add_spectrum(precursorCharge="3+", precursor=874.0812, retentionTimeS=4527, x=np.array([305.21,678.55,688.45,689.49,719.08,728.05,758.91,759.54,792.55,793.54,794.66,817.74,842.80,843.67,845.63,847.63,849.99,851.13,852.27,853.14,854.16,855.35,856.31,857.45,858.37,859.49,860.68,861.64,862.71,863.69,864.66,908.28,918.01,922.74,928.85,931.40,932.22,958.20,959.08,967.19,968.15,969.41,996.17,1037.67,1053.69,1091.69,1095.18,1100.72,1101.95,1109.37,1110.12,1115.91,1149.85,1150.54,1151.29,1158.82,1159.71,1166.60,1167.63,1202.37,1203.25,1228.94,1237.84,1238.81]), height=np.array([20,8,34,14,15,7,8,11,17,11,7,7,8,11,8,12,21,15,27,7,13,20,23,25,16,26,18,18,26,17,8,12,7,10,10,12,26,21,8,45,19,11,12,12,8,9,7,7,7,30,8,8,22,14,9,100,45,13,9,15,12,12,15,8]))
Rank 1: EVNDFSHVYYTVEDYAGNLVSAK (0.99)
Molecular formula: C118H170N28O40
Monoisotopic mass: 2619.2129 Da
Mass error: +3.4 ppm
Share of listed intensity explained: 37%
Order not fixed by the main ion series: E1-T11, G17-L19, A22-K23
Peak labels:
  305.21 y3
  678.55 b11++
  688.45 y7
  689.49 y7 iso1
  719.08 b12-H2O++
  728.05 b12++
  759.54 y8
  792.55 b13++
  849.99 b14++
  931.40 b15++
  967.19 b16++
  1037.67 y10
  1109.37 b19++
  1158.82 b20++
  1166.60 y11
  1167.63 y11 iso1
  1202.37 b21++

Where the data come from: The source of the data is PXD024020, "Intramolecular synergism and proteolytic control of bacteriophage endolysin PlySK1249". The study covers Streptococcus agalactiae FSL S3-026 and Streptococcus dysgalactiae subsp. equisimilis SK1249. The enzyme used for digestion was trypsin. Fragment tolerance: 0.5 m/z.